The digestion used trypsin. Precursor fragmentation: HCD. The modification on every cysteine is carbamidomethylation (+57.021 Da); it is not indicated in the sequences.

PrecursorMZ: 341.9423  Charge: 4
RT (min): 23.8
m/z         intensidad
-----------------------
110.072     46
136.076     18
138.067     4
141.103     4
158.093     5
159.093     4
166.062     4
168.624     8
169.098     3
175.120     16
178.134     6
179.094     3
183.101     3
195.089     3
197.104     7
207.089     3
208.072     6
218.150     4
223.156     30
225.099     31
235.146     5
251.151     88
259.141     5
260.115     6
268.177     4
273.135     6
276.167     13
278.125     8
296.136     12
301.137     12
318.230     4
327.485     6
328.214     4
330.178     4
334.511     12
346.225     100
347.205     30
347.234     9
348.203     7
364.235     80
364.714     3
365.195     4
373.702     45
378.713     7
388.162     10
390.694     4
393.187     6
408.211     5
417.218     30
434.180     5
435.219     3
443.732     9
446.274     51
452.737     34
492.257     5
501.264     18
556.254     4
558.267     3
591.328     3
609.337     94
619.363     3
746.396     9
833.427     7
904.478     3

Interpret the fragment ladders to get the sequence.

The precursor at m/z 341.9423 with charge 4+ has a neutral mass of 1363.740 Da.

y ladder, read from the C-terminal end, beginning with water plus a proton (19.018):
y1 175.120: +156.102 = R
y2 276.167: +101.047 = T
y3 347.205: +71.038 = A
y4 446.274: +99.069 = V
y5 609.337: +163.063 = Y
y6 746.396: +137.059 = H
y7 833.427: +87.031 = S
Last y ion to whole peptide (MH+): 531.32 = a stretch of undetermined residues

b ions, from the N-terminus, starting at a proton (1.007):
b2 251.151: +250.144 = possibly H + L/I
b3 364.235: +113.084 = L/I
b 619.363: +255.128 = a stretch of undetermined residues

Between the cleavages of b 364.235 and y 833.427, by the precursor mass: 168.09 = possibly A + P

So far the sequence reads <250.144>L<168.09>SHYVATR, with masses in place of the unread parts. Any L could be I.

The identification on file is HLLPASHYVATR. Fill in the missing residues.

250.144: HL, 250.143 by calculation
168.09: PA, 168.090 by calculation
The peptide's calculated mass is 1363.736 Da.

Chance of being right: 99%
Assigned peaks: 175.120 = y1, 276.167 = y2, 347.205 = y3, 446.274 = y4, 609.337 = y5, 746.396 = y6, 373.702 = y6^2, 833.427 = y7, 417.218 = y7^2, 452.737 = y8^2, 501.264 = y9^2, 334.511 = y9^3, 251.151 = b2, 364.235 = b3, 619.363 = b6, 378.713 = b7^2, 158.093 = y1-17, 259.141 = y2-17, 330.178 = y3-17, 591.328 = y5-18, 408.211 = y7-18^2, 443.732 = y8-18^2, 492.257 = y9-18^2, 346.225 = b3-18, 223.156 = a2, 141.103 = internal-PA-28, 169.098 = internal-PA, 197.104 = internal-SH-28, 207.089 = internal-SH-18, 225.099 = internal-SH, 278.125 = internal-ASH-18, 296.136 = internal-ASH, 388.162 = internal-SHY, 393.187 = internal-PASH, 556.254 = internal-PASHY, 110.072 = imm. H, 136.076 = imm. Y